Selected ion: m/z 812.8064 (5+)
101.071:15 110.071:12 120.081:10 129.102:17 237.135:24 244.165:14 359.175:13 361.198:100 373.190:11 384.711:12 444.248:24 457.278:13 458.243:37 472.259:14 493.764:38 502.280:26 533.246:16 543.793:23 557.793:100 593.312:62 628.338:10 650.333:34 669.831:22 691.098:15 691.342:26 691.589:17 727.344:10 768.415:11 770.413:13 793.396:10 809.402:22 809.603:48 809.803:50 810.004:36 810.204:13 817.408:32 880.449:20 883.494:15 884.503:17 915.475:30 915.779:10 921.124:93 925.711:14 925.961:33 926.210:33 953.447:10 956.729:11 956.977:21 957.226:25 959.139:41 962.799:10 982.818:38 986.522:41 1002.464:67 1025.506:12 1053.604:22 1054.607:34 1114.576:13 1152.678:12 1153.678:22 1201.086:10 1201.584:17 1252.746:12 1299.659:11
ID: VHIRDFFAQANPVDQRDWALNIDHAKPGTVDGDWR
Est. probability: 0.90
Elemental formula: C181H267N55O53
Calculated monoisotopic mass: 4058.9888 Da
Mass error: +1.7 ppm
Protein: beta-galactosidase (Amuc_0824, B2UQC2)
Residues: 259-293
Precursor neutral mass: 4058.996 Da
Fragment ions:
557.793: b9(2+)
361.198: y2
921.124: y24(3+)
1002.464: y9
593.312: b10(2+)
809.803: p-17(5+) 13C2
809.603: p-17(5+) 13C
959.139: y25(3+)
986.522: b8
982.818: y26(3+)
493.764: b8(2+)
458.243: b7(2+)
810.004: p-17(5+) 13C3
650.333: b11(2+)
817.408: y21(3+)
915.475: b7
237.135: b2
669.831: y12(2+)
809.402: p-17(5+)
533.246: y4
101.071: Q immonium
1114.576: b9
384.711: b6(2+)
110.071: H immonium
1025.506: y27(3+)
768.415: b6
1299.659: b11
727.344: y13(2+)
120.081: F immonium
Probably mixed in: ICGVVVGIIANQPNVK/2 at m/z 812.47, with b4 373.190, y4 457.278, b5 472.259, y7 770.413, y8 883.494, y10 1053.604, y11 1152.678

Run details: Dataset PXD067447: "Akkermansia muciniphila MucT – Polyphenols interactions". Sample organism: Akkermansia muciniphila ATCC BAA-835. Recorded for this sample: strain: MucT (ATCC BAA-835); material: cells; medium: basal medium; treatment: vehicle control; time: 21 h. The protein sample was treated with trypsin for digestion. Acquired on Orbitrap Exploris 480 with HCD.